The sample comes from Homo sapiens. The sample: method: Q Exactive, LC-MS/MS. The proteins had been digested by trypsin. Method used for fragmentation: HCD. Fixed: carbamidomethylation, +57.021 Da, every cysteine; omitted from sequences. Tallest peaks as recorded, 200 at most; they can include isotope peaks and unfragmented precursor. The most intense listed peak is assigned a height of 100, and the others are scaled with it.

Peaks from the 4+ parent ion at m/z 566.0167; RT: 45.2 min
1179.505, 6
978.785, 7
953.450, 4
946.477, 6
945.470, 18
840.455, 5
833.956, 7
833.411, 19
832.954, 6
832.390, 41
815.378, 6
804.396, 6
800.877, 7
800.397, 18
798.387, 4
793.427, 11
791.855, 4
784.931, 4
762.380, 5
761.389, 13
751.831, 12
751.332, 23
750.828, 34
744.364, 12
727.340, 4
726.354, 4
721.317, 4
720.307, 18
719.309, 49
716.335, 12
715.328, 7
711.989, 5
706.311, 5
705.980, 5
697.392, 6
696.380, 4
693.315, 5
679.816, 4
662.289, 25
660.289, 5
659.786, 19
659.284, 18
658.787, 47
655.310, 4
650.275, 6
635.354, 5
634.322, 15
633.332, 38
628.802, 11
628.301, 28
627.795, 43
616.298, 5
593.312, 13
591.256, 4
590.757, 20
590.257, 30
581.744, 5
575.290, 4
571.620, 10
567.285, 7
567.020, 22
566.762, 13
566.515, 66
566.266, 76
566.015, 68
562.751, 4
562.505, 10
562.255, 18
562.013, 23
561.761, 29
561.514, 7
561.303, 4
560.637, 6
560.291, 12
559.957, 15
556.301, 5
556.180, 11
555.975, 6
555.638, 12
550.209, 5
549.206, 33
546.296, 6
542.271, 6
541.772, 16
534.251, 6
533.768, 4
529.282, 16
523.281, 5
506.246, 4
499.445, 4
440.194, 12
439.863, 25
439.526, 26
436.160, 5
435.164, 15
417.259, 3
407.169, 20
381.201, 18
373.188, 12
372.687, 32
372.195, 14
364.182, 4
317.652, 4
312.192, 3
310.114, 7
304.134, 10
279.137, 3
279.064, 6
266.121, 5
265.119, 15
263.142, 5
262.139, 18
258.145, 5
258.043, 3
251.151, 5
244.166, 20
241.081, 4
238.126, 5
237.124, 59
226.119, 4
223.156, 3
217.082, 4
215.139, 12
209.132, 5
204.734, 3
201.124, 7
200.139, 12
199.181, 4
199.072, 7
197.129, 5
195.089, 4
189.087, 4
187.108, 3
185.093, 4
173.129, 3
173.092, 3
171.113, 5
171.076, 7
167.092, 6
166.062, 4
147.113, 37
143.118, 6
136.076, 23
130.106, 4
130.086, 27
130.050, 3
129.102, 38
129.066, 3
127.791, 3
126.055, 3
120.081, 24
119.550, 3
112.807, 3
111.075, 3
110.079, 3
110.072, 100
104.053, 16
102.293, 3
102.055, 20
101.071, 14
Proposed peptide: [-17.0265]-QEGHNLGLLHGDMDQSERNK 0.99
Error: +3.8 ppm | Cleavages seen: 15 of 19 | Organism: Homo sapiens
Peak assignments: 101.07 (Imm-Q) | 102.06 (Imm-E) | 104.05 (Imm-M) | 110.07 (Imm-H) | 111.08 (Imm-H isotope) | 129.10 (y1-H2O) | 130.09 (y1-NH3) | 130.11 (y1-H2O isotope) | 143.12 (int. LG-CO) | 147.11 (y1) | 167.09 (int. GH-CO) | 171.11 (int. LG) | 189.09 (int. SE-CO) | 195.09 (int. GH) | 199.07 (int. SE-H2O) | 209.13 (y3^2+) | 217.08 (int. SE) | 223.16 (int. LH-CO) | 241.08 (b2) | 251.15 (int. LH) | 310.11 (int. HGD) | 372.20 (y6-H2O^2+) | 372.69 (y6-NH3^2+) | 373.19 (y6-NH3^2+ isotope) | 381.20 (y6^2+) | 407.17 (a4) | 417.26 (y3) | 435.16 (b4) | 439.53 (y11^3+) | 439.86 (y11^3+ isotope) | 440.19 (y11^3+ 2nd isotope) | 541.77 (b10^2+) | 542.27 (b10^2+ isotope) | 546.30 (y4) | 549.21 (b5) | 550.21 (b5 isotope) | 561.51 (prec-H2O^4+) | 561.76 (prec-NH3^4+) | 562.01 (prec-NH3^4+ isotope) | 566.02 (prec^4+) | 566.27 (prec^4+ isotope) | 566.52 (prec^4+ 2nd isotope) | 566.76 (prec^4+ 3rd isotope) | 571.62 (y15^3+) | 581.74 (y10-NH3^2+) | 590.26 (y10^2+) | 590.76 (y10^2+ isotope) | 591.26 (y10^2+ 2nd isotope) | 616.30 (y5-NH3) | 627.80 (b12^2+) | 628.30 (b12^2+ isotope) | 628.80 (b12^2+ 2nd isotope) | 633.33 (y5) | 650.28 (y11-NH3^2+) | 658.79 (y11^2+) | 659.28 (y11^2+ isotope) | 659.79 (y11^2+ 2nd isotope) | 660.29 (y11^2+ 3rd isotope) | 662.29 (b6) | 693.32 (b13^2+) | 715.33 (y12^2+) | 719.31 (b7) | 720.31 (b7 isotope) | 721.32 (b7 2nd isotope) | 744.36 (y6-NH3) | 750.83 (b14^2+) | 751.33 (b14^2+ isotope) | 751.83 (b14^2+ 2nd isotope) | 761.39 (y6) | 804.40 (a8) | 832.39 (b8) | 945.47 (b9) | 946.48 (b9 isotope) | 1179.51 (y10)